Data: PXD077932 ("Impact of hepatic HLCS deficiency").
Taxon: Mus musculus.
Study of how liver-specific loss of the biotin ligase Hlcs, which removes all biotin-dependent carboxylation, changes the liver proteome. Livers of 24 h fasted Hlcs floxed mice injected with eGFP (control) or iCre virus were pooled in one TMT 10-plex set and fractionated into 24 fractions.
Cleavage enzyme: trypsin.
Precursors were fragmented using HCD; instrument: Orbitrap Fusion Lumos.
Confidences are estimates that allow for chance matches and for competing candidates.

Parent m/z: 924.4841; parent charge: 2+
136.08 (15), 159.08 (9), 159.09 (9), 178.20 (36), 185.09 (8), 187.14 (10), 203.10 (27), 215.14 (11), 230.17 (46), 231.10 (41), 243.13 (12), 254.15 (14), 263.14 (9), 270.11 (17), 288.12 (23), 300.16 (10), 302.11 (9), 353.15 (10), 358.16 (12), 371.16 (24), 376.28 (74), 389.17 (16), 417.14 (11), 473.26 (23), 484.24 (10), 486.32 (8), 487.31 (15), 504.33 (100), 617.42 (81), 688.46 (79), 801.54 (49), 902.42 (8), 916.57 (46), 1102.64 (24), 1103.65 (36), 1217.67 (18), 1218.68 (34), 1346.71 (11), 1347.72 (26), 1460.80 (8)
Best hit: TEGTLEDWDLAIQK(tmt) [very high, 99%]
Modifications: a TMT 6/10/11-plex tag on K14; Elemental formula: C79[13C]4H131N18[15N]O28; Theoretical neutral mass: 1846.9515 Da; Precursor mass error: +1.1 ppm; Explained intensity: 78%; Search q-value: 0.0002; Observed mass: 1846.954 Da
Peak assignments: y1 = 376.28, y2 = 504.33, y3 = 617.42, y4 = 688.46, y5 = 801.54, y6 = 916.57, y7 = 1102.64, y8 = 1217.67, y9 = 1346.71, b2 = 231.10, b3 = 288.12, b4 = 389.17, y2-H2O = 486.32, y2-NH3 = 487.31, b3-H2O = 270.11, b4-H2O = 371.16, b5-H2O = 484.24, a2 = 203.10, int(GT) = 159.08, int(TL-CO) = 187.14, int(TL) = 215.14, int(LE) = 243.13, int(DLA) = 300.16, int(DW) = 302.11, int(LED) = 358.16, int(DWD) = 417.14, immonium W = 159.09, whole tag = 230.17